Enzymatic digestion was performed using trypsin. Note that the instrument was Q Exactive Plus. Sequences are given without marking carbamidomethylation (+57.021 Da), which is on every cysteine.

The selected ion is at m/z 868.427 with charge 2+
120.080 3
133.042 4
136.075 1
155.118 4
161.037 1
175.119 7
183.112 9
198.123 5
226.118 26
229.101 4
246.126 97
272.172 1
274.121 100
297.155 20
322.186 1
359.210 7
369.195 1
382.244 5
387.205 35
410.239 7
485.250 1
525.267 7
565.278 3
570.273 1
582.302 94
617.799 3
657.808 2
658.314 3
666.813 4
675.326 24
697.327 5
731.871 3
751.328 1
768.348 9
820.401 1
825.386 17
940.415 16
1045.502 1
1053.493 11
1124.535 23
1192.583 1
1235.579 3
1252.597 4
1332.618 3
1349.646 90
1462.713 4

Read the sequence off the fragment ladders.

The precursor ion (m/z 868.427, charge 2+) has a neutral mass of 1734.839 Da.

y ladder, starting at 19.018 for water plus a proton, read from the C-terminus:
y1 175.119: +156.101 = R
y2 322.186: +147.067 = F
y3 485.250: +163.064 = Y
y4 582.302: +97.052 = P
y5 697.327: +115.025 = D
y6 825.386: +128.059 = Q
y7 940.415: +115.029 = D
y8 1053.493: +113.078 = L/I
y9 1124.535: +71.042 = A
y10 1252.597: +128.062 = Q
y11 1349.646: +97.049 = P
MH+ exceeds the last y ion by 386.20, corresponding to a stretch that the mass alone does not identify

In the b series, reading runs from the N-terminus and begins at a proton (1.007):
b2 274.121: +273.114 = a gap that may be C(+57.02) + L/I, or S + W (this step gives no order)
b3 387.205: +113.084 = L/I

Result: [273.114 Da]LPQALDQDPYFR, incomplete where a mass is shown. Any L could be I.

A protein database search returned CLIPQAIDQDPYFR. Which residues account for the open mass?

273.114 = C[Carbamidomethyl]L (calculated 273.115)
Its calculated mass is 1734.840 Da, and the precursor gives 1734.839.

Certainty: 0.99
Fragment ions: F immonium (120.08), a1 (133.04), Y immonium (136.08), y1 (175.12), internal-PQ-28 (198.12), internal-PQ (226.12), a2 (246.13), b2 (274.12), internal-PQA (297.16), y2 (322.19), a3 (359.21), b3-18 (369.20), b3 (387.21), internal-IPQA (410.24), y3 (485.25), internal-PQAID (525.27), y4-17 (565.28), y4 (582.30), y10-18^2+ (617.80), y11-17^2+ (666.81), y11^2+ (675.33), y5 (697.33), y12^2+ (731.87), y6 (825.39), y7 (940.42), y8 (1053.49), y9 (1124.54), y10 (1252.60), y11-17 (1332.62), y11 (1349.65)